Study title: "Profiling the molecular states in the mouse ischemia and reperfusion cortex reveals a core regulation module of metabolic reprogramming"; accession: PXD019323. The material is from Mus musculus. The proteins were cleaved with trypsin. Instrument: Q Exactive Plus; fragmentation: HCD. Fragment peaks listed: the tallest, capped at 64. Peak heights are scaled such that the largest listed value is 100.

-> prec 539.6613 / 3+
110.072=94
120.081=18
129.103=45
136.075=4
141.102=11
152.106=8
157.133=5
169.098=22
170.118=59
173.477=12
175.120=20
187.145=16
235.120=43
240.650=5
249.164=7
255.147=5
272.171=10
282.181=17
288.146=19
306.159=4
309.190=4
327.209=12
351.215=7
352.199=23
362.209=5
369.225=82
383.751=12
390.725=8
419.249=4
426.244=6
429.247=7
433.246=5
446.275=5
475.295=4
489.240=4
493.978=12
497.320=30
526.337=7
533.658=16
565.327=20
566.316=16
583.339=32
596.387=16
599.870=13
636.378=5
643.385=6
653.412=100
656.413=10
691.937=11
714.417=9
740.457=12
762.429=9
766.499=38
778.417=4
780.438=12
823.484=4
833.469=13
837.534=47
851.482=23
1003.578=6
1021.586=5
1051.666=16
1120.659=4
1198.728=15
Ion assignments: 110.072 (immonium H) | 120.081 (immonium F) | 141.102 (internal-PA-CO) | 169.098 (internal-PA) | 175.120 (y1) | 235.120 (b2) | 240.650 (y4-NH3(2+)) | 249.164 (y4(2+)) | 255.147 (y2-NH3) | 272.171 (y2) | 282.181 (internal-PAL) | 288.146 (b3-H2O) | 306.159 (b3) | 327.209 (y6(2+)) | 351.215 (y3-H2O) | 352.199 (y3-NH3) | 362.209 (internal-FK(hib)) | 369.225 (y3) | 383.751 (y7(2+)) | 390.725 (b6(2+)) | 426.244 (b7(2+)) | 433.246 (internal-FK(hib)A) | 475.295 (internal-LFK(hib)) | 493.978 (y13(3+)) | 497.320 (y4) | 526.337 (y9(2+)) | 533.658 (parent-H2O(3+)) | 566.316 (b5) | 596.387 (y5) | 599.870 (y10(2+)) | 636.378 (y6-NH3) | 643.385 (internal-PALFK(hib)) | 653.412 (y6) | 656.413 (y11(2+)) | 691.937 (y12(2+)) | 714.417 (internal-PALFK(hib)A) | 740.457 (y13(2+)) | 762.429 (b6-H2O) | 766.499 (y7) | 780.438 (b6) | 823.484 (a7) | 833.469 (b7-H2O) | 837.534 (y8) | 851.482 (b7) | 1003.578 (b9-H2O) | 1021.586 (b9) | 1051.666 (y9) | 1120.659 (b10) | 1198.728 (y10)
Rank 1: HPALFK(hib)AIGVKPPR
Match confidence: highly likely, 90%
Calculated monoisotopic mass: 1615.9562 Da
Share of listed intensity explained: 79%
Bond coverage: 13 of 13
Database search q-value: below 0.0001
Precursor neutral mass: 1615.962 Da